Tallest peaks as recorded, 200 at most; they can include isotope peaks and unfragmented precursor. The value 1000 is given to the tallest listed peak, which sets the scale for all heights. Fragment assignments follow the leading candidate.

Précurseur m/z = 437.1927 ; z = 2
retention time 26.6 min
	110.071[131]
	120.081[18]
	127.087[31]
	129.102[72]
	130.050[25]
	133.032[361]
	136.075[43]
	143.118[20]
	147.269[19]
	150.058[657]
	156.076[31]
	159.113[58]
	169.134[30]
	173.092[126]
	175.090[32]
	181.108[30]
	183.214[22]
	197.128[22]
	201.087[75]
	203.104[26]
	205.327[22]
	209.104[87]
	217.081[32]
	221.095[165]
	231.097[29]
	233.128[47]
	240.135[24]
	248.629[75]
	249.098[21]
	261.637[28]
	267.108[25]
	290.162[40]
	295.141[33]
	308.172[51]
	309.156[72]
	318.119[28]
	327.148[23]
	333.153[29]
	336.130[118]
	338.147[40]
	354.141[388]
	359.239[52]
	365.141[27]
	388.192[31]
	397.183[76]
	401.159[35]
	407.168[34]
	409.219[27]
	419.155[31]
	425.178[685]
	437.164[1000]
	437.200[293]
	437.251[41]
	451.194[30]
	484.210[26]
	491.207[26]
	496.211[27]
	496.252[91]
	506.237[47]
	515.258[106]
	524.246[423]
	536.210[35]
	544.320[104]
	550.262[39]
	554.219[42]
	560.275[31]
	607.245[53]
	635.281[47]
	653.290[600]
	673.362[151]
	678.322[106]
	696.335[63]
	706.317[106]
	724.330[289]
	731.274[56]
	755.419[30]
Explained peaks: 150.058 (y(1) +M) | 221.095 (y(2) +A) | 217.081 (b(2) +SE) | 354.141 (b(3) +H) | 425.178 (b(4) +A) | 524.246 (b(5) +V) | 653.290 (b(6) +E) | 327.148 (b(6)++) | 724.330 (b(7) +A) | 336.130 (b(3)-H2O) | 407.168 (b(4)-H2O) | 506.237 (b(5)-H2O) | 635.281 (b(6)-H2O) | 706.317 (b(7)-H2O) | 397.183 (a(4)) | 496.252 (a(5)) | 696.335 (a(7)) | 173.092 (internal-EA-CO) | 181.108 (internal-HA-CO) | 201.087 (internal-EA) | 209.104 (internal-HA) | 249.098 (internal-EH-H2O) | 267.108 (internal-EH) | 308.172 (internal-HAV) | 338.147 (internal-EHA) | 110.071 (immonium H)
Possible peptides:
* SEHAVEAM (prob. 99%)
Modifications: none
Chemical formula: C35H56N10O14S
Share of listed intensity explained: 55%
Backbone bonds with an ion: 6 of 7
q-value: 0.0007
From protein: Acetoacetyl-CoA synthetase (AACS, Q86V21)
Taxon: Homo sapiens
Observed mass: 872.371 Da
Residues whose order the peaks leave open: S1-E2

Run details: The sample was sourced from Homo sapiens. The sample: material: primary tumor tissue (large intestine); clinical group: colorectal adenocarcinoma; extract: HLA class I peptides (W6/32 immunoprecipitation). Enzyme field: none; sample not digested. Analysis was carried out on Orbitrap Ascend.